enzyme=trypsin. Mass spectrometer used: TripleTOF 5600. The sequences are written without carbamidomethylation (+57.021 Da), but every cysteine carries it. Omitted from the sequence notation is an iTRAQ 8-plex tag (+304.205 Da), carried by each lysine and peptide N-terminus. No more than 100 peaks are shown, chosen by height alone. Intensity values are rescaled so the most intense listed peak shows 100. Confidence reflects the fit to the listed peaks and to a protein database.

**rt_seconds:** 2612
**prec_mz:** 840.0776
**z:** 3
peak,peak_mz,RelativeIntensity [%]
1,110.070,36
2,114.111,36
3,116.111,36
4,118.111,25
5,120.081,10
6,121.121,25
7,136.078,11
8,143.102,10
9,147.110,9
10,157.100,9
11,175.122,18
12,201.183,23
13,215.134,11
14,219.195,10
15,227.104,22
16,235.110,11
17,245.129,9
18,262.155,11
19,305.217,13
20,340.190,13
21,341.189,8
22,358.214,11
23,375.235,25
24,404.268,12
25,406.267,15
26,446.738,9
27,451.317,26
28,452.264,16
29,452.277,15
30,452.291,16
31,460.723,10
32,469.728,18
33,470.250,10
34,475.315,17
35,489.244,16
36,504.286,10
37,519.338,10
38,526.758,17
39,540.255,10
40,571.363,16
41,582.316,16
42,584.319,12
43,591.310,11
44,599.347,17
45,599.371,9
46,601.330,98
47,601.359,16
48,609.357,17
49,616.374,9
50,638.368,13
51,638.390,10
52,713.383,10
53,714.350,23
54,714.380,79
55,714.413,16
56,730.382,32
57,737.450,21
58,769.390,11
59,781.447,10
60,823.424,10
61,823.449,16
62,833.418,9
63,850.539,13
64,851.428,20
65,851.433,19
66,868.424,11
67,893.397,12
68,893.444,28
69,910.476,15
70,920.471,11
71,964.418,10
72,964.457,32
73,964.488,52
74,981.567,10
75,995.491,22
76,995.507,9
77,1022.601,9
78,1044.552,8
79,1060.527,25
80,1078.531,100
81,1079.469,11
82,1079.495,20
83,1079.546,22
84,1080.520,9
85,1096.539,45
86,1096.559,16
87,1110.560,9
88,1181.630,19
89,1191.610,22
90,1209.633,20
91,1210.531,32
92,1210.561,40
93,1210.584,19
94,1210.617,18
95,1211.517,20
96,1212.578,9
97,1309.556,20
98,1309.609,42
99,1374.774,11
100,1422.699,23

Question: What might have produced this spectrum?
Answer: FFDHSGTLVMDAYEPEISR
Probability: 99%

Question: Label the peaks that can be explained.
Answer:
mz,ion
175.12,y1
262.16,y2
375.24,y3
504.29,y4
601.33,y5
730.38,y6
893.44,y7
964.49,y8
1079.50,y9
540.26,y9++
1210.53,y10
1309.61,y11
1422.70,y12
452.28,b1
599.35,b2
714.38,b3
851.43,b4
469.73,b5++
995.49,b6
1096.54,b7
1209.63,b8
245.13,y2-NH3
358.21,y3-NH3
833.42,b4-H2O
920.47,b5-H2O
489.24,b6-H2O++
1078.53,b7-H2O
1191.61,b8-H2O
571.36,a2
1181.63,a8
227.10,internal EP
235.11,internal AY
340.19,internal PEI
110.07,imm(H)
136.08,imm(Y)
114.11,reporter ion
116.11,reporter ion
118.11,reporter ion
121.12,reporter ion